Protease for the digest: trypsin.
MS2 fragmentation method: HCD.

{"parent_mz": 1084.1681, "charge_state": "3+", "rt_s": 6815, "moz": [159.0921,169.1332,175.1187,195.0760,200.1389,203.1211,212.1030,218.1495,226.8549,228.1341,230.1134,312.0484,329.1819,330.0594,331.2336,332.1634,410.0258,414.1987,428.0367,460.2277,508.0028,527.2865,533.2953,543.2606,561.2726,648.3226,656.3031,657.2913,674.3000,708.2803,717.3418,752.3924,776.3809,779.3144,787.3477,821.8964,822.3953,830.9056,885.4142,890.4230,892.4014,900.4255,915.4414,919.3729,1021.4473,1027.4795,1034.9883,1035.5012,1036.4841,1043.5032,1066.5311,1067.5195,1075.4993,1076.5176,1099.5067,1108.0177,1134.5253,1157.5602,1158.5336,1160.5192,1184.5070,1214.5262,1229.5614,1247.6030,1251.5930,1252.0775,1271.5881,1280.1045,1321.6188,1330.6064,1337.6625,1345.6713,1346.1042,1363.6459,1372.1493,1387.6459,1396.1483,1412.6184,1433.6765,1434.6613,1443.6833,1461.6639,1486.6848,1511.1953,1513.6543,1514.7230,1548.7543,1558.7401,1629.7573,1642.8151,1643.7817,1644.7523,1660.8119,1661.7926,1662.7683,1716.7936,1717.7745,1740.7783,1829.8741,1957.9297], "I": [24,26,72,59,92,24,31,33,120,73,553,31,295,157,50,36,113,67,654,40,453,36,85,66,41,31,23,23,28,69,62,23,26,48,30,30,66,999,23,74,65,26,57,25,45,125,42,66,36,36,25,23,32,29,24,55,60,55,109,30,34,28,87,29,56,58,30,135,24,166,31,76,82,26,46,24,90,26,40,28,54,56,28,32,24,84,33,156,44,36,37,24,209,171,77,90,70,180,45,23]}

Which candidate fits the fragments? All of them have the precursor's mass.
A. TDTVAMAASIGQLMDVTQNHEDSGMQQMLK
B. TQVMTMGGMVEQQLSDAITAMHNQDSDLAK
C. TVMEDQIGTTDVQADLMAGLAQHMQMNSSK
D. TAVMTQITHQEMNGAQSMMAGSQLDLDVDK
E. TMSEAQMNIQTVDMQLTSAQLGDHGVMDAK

B, sequence TQVMTMGGMVEQQLSDAITAMHNQDSDLAK.

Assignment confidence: 99%
Peak labels: 200.1389 [y2-H2O]; 212.1030 [b2-H2O]; 218.1495 [y2]; 230.1134 [b2]; 329.1819 [b3]; 331.2336 [y3]; 332.1634 [int. VMT]; 460.2277 [b4]; 533.2953 [y5]; 543.2606 [b5-H2O]; 561.2726 [b5]; 648.3226 [y6]; 657.2913 [y12-NH3++]; 674.3000 [b6-H2O]; 776.3809 [y7]; 890.4230 [y8]; 915.4414 [y17++]; 919.3729 [b9-H2O]; 1027.4795 [y9]; 1034.9883 [y19-NH3++]; 1043.5032 [y19++]; 1099.5067 [y20-NH3++]; 1108.0177 [y20++]; 1157.5602 [y21++]; 1158.5336 [y10]; 1229.5614 [y11]; 1251.5930 [y23++]; 1271.5881 [y24-NH3++]; 1280.1045 [y24++]; 1330.6064 [y12]; 1387.6459 [y26-NH3++]; 1396.1483 [y26++]; 1443.6833 [y13]; 1461.6639 [y27++]; 1511.1953 [y28++]; 1514.7230 [y14]; 1629.7573 [y15]; 1716.7936 [y16]; 1829.8741 [y17]; 1957.9297 [y18]